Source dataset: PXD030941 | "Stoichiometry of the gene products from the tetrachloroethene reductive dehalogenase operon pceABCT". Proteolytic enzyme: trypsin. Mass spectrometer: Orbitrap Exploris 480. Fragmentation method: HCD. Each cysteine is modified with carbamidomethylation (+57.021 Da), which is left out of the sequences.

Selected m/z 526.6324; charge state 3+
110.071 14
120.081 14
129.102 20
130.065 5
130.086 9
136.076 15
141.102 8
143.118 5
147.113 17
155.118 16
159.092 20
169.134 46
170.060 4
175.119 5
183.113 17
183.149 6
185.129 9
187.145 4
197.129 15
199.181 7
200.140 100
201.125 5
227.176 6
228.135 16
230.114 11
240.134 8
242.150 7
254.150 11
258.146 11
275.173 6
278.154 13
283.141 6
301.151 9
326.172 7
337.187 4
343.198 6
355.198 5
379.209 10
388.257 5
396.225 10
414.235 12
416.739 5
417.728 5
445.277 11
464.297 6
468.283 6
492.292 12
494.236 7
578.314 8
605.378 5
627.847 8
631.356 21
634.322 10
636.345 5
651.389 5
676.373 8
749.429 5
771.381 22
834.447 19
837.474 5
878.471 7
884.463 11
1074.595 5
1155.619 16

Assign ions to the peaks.
147.113 (y1), 275.173 (y2), 388.257 (y3), 445.277 (y4), 631.356 (y5), 242.150 (b3), 379.209 (b4), 492.292 (b5), 605.378 (b6), 834.447 (b8), 417.728 (b8 2+), 129.102 (y1-H2O), 130.086 (y1-NH3), 258.146 (y2-NH3), 143.118 (a2), 464.297 (a5), 110.071 (immonium H), 159.092 (immonium W)

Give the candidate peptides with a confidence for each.
LGAHIINDIWGLQK (confidence 99%)

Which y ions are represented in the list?
y1, y2, y3, y4 and y5.

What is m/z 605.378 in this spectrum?
The peak at m/z 605.378 is assigned to b6, which represents the first 6 residues (LGAHII), charge 1+.

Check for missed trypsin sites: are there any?
Zero.